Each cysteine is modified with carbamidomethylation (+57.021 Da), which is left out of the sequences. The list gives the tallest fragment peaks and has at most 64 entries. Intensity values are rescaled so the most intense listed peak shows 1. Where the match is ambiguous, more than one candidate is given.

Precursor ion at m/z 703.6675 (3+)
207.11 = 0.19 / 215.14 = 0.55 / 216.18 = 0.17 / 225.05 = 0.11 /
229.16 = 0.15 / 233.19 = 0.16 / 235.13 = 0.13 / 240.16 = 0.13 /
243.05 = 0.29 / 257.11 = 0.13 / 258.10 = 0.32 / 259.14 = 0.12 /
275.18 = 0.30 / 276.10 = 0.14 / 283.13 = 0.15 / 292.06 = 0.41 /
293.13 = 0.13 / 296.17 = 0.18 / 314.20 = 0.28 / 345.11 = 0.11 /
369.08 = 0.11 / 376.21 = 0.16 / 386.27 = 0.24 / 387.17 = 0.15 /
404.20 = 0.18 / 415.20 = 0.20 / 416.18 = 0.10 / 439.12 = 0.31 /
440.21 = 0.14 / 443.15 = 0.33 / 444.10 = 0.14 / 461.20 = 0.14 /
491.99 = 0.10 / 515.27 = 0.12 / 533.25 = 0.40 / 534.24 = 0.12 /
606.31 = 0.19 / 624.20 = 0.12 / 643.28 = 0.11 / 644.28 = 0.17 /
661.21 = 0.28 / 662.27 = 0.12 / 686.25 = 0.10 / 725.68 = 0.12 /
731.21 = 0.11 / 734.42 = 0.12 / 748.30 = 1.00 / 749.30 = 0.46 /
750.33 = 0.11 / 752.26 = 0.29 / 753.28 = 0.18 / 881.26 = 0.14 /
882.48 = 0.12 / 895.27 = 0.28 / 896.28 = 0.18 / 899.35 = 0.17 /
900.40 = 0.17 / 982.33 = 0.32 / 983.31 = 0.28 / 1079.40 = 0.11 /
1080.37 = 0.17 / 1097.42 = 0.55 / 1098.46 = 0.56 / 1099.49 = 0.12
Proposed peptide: ELAFYQFLDSFSQEEQK (0.99)
Calculated mass: 2107.9739 Da; Precursor error: +3.2 ppm; Intensity explained: 55%; Protein: HTH-type transcriptional regulator PchR (pchR, P40762); Position in protein: 126-142; Taxon: Bacillus subtilis; Precursor neutral mass: 2107.981 Da
Peak identities:
* 748.30 = y6+
* 1097.42 = y9+
* 215.14 = a2+
* 749.30 = y6+ M+1
* 533.25 = y4+
* 443.15 = b4-H2O+
* 982.33 = y8+
* 275.18 = y2+
* 752.26 = b6+
* 243.05 = b2+
* 661.21 = y5+
* 314.20 = b3+
* 895.27 = y7+
* 896.28 = y7+ M+1
* 753.28 = b6+ M+1
* 404.20 = y3+
* 296.17 = b3-H2O+
* 899.35 = b7+
* 644.28 = y5-NH3+
* 461.20 = b4+
* 444.10 = b4-H2O+ M+1
* 257.11 = y2-H2O+
* 662.27 = y5+ M+1
* 624.20 = b5+
* 534.24 = y4+ M+1
* 515.27 = y4-H2O+
* 643.28 = y5-H2O+
* 225.05 = b2-H2O+
* 491.99 = y8++

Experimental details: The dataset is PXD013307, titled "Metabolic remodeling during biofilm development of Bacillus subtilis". Source organism: Bacillus subtilis subsp. subtilis NCIB 3610 = ATCC 6051 = DSM 10. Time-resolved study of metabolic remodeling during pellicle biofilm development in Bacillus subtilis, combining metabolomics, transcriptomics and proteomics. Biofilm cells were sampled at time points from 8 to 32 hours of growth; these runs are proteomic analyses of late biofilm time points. Experimental condition: strain: NCIB 3610; material: pellicle biofilm cells; time: 32 h. Digestion: trypsin. The peptide ions were fragmented by HCD. Expect fragment mass errors of up to 0.5 m/z.